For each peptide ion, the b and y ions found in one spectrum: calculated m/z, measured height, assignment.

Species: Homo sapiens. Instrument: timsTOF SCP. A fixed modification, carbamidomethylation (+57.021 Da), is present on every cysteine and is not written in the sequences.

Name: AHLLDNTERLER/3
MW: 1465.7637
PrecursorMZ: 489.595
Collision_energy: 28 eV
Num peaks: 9
287.177 799 y4^2
322.187 613 b3
459.244 999 y7^2
516.757 799 y8^2
573.299 666 y9^2
573.347 386 y4
582.312 380 b10^2
629.841 739 y10^2
698.371 346 y11^2

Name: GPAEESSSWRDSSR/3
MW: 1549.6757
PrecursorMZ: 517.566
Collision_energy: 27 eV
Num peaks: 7
349.183 494 y3
355.161 505 b4
490.731 766 y8^2
534.247 649 y9^2
598.768 200 y10^2
663.289 755 y11^2
698.808 999 y12^2

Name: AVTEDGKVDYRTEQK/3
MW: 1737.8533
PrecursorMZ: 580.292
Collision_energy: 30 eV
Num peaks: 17
275.171 449 y2
412.717 899 y6^2
505.262 380 y4
583.812 565 y9^2
612.323 639 y10^2
661.363 360 y5
669.836 999 y11^2
701.346 433 b7
732.852 639 b13^2
734.357 671 y12^2
784.881 354 y13^2
796.881 291 b14^2
824.426 196 y6
834.415 624 y14^2
915.442 338 b9
939.453 365 y7
1038.521 338 y8